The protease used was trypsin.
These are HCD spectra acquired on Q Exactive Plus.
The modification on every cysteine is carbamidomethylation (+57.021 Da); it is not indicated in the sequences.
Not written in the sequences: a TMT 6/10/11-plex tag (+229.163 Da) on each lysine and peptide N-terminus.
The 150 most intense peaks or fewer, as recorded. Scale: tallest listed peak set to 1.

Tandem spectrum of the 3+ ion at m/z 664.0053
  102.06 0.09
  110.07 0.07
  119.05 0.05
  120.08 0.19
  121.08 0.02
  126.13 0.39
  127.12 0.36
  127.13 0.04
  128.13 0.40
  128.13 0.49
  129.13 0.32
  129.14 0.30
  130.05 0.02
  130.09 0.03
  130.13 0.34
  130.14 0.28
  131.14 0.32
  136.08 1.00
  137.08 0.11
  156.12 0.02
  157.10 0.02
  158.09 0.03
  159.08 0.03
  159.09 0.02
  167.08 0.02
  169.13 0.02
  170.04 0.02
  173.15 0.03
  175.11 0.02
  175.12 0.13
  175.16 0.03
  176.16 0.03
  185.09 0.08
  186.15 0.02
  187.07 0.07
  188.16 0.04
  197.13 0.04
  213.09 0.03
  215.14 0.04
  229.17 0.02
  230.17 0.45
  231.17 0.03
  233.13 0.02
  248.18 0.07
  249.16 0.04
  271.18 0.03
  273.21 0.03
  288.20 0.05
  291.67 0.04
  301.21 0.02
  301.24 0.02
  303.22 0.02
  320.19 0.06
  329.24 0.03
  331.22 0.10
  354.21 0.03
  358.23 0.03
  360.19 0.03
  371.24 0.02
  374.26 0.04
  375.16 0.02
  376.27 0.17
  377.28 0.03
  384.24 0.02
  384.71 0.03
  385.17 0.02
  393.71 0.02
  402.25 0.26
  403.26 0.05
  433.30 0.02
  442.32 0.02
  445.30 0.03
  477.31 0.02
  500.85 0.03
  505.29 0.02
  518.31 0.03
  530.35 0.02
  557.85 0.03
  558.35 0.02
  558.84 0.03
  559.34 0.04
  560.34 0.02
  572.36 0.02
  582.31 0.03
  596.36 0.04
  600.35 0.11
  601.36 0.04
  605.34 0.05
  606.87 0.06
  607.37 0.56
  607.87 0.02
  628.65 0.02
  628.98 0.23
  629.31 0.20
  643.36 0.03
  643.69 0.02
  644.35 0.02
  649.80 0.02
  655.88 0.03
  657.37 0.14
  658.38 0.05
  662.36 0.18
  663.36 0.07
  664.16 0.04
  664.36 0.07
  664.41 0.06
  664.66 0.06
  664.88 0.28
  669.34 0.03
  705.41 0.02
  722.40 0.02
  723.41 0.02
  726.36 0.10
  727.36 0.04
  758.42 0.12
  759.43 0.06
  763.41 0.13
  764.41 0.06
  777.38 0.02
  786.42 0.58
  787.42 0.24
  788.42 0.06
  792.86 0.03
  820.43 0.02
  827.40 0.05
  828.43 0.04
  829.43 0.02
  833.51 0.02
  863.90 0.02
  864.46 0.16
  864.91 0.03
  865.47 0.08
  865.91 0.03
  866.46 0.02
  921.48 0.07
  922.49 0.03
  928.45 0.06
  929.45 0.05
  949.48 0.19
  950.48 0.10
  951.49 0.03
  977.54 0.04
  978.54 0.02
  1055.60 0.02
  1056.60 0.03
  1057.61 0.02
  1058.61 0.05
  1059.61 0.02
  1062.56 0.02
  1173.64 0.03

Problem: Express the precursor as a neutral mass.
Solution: Taking the proton mass 1.00728 off the m/z and then multiplying by 3 gives 1988.994 Da.

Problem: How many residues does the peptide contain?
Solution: The peptide is 16 residues long.

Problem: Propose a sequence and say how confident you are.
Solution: TAPTGEYLTTGSFM[Oxidation]IR, probability 99%

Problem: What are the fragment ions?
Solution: 102.06: E immonium; 120.08: F immonium; 121.08: F immonium M+1; 126.13: tag reporter; 127.12: tag reporter; 127.13: tag reporter; 128.13: tag reporter; 128.13: tag reporter; 129.13: tag reporter; 129.14: tag reporter; 130.13: tag reporter; 130.14: tag reporter; 131.14: tag reporter; 136.08: Y immonium; 137.08: Y immonium M+1; 158.09: y1-NH3; 159.08: int TG; 175.12: y1; 187.07: int GE; 197.13: int LT-H2O; 215.14: int LT; 230.17: cleaved tag; 231.17: cleaved tag M+1; 271.18: y2-NH3; 288.20: y2; 303.22: a1; 331.22: b1; 371.24: y3-CH4SO; 374.26: a2; 384.24: b2-H2O; 385.17: int PTGE; 402.25: b2; 403.26: b2 M+1; 518.31: y4-CH4SO; 572.36: a4; 582.31: y4; 600.35: b4; 601.36: b4 M+1; 605.34: y5-CH4SO; 657.37: b5; 658.38: b5 M+1; 662.36: y6-CH4SO; 663.36: y6-CH4SO M+1; 669.34: y5; 726.36: y6; 727.36: y6 M+1; 758.42: a6; 759.43: a6 M+1; 763.41: y7-CH4SO; 764.41: y7-CH4SO M+1; 786.42: b6; 787.42: b6 M+1; 788.42: b6 M+2; 827.40: y7; 864.46: y8-CH4SO; 865.47: y8-CH4SO M+1; 921.48: a7; 922.49: a7 M+1; 928.45: y8; 929.45: y8 M+1; 949.48: b7; 950.48: b7 M+1; 951.49: b7 M+2; 977.54: y9-CH4SO; 978.54: y9-CH4SO M+1; 1062.56: b8

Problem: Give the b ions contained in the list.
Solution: b1, b2, b4, b5, b6, b7 and b8.

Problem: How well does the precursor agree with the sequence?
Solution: Referenced to the computed m/z of 664.0099, the error is -7.0 ppm.

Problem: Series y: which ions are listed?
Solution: y1, y2, y4, y5, y6, y7 and y8.